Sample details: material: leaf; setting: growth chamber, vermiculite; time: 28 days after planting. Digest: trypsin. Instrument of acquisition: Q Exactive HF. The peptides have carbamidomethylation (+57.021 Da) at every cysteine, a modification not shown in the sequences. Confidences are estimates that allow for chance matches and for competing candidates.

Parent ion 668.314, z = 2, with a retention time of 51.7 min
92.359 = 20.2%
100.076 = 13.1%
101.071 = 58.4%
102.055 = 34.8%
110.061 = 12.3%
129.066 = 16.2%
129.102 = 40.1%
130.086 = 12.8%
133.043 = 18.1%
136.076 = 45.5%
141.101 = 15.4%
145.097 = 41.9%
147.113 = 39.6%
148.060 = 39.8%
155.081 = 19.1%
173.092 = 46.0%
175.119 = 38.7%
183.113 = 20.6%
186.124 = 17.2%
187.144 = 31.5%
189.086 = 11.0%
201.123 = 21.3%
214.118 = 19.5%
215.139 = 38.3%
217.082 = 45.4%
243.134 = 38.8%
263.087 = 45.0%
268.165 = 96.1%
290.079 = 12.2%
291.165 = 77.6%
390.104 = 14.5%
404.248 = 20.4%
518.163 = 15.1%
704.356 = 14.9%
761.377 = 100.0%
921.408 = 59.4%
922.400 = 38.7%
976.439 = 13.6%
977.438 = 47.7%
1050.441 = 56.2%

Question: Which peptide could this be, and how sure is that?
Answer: ATLECGGDQIGSK - 0.99

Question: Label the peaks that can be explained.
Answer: 101.071 (Q immonium); 102.055 (E immonium); 129.102 (y_1-H2O); 130.086 (y_1-NH3); 133.043 (C(cam) immonium); 145.097 (a_2); 147.113 (y_1); 155.081 (b_2-H2O); 173.092 (b_2); 187.144 (internal-TL-CO); 215.139 (internal-TL); 243.134 (internal-LE); 268.165 (b_3-H2O); 290.079 (internal-EC); 291.165 (y_3); 390.104 (internal-CGGD); 404.248 (y_4); 704.356 (y_7); 761.377 (y_8); 921.408 (y_9); 1050.441 (y_10)

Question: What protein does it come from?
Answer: aldehyde dehydrogenase (NAD(+)) (ALDH2B4, I1KCH8), residues 404 to 416.

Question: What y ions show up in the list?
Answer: y1, y3, y4, y7, y8, y9 and y10.